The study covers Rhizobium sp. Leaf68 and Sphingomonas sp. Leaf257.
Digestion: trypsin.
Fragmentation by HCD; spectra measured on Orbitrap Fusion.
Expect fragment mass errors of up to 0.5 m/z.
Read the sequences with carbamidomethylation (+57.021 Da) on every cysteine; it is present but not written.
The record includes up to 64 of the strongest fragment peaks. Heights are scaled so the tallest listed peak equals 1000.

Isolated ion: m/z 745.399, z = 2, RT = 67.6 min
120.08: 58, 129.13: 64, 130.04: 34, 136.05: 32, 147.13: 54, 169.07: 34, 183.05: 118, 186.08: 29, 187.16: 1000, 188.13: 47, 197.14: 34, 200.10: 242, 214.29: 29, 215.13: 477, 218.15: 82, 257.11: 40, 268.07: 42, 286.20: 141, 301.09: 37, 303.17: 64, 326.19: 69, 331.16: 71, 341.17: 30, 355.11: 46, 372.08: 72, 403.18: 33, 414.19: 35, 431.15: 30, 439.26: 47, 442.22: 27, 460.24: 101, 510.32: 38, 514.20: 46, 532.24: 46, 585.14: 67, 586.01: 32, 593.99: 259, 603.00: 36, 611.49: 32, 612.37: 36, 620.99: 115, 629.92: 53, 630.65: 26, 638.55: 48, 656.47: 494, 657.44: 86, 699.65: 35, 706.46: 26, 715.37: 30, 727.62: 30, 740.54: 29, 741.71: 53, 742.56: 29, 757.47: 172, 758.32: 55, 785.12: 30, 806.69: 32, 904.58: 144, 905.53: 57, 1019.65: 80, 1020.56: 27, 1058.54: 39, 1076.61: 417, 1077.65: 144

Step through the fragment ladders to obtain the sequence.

The 2+ precursor at m/z 745.399 corresponds to a neutral mass of 1488.783 Da.

y series, read from the C-terminus, starting from water plus a proton (19.018):
y1 147.13: +128.11 = K/Q
y2 218.15: +71.02 = A
y3 331.16: +113.01 = L/I
y4 460.24: +129.08 = E
y6 656.47: +196.23 = tentatively P + V, order unknown
y7 757.47: +101.00 = T
y8 904.58: +147.11 = F
y9 1019.65: +115.07 = D
y10 1076.61: +56.96 = G
Last y -> MH+ (whole peptide): 413.18 = a gap, not read here

b ladder, starting at 1.007 for a proton, read from the N-terminus:
b2 215.13: +214.12 = tentatively D + V, or L/I + T, order unknown
b3 286.20: +71.07 = A
b4 414.19: +127.99 = K/Q

So far the sequence reads (214.12 Da)A(K/Q)GDFT(196.23 Da)ELA(K/Q), with masses in place of the unread parts. L = Leu or Ile.

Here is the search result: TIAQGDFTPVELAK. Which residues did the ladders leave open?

- TI: calculated 214.132, observed 214.12
- PV: calculated 196.121, observed 196.23
Whole peptide: calculated 1488.782 Da, measured 1488.783.

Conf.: 99%
Identified fragments: 120.08 (imm. F); 129.13 (y1-H2O); 147.13 (y1); 187.16 (a2); 197.14 (b2-H2O); 200.10 (y2-H2O); 215.13 (b2); 218.15 (y2); 286.20 (b3); 331.16 (y3); 414.19 (b4); 442.22 (y4-H2O); 460.24 (y4); 510.32 (y9++); 593.99 (y11-H2O++); 656.47 (y6); 657.44 (y6 isotope); 715.37 (b7-H2O); 740.54 (y7-NH3); 757.47 (y7); 758.32 (y7 isotope); 904.58 (y8); 905.53 (y8 isotope); 1019.65 (y9); 1020.56 (y9 isotope); 1058.54 (y10-H2O); 1076.61 (y10); 1077.65 (y10 isotope)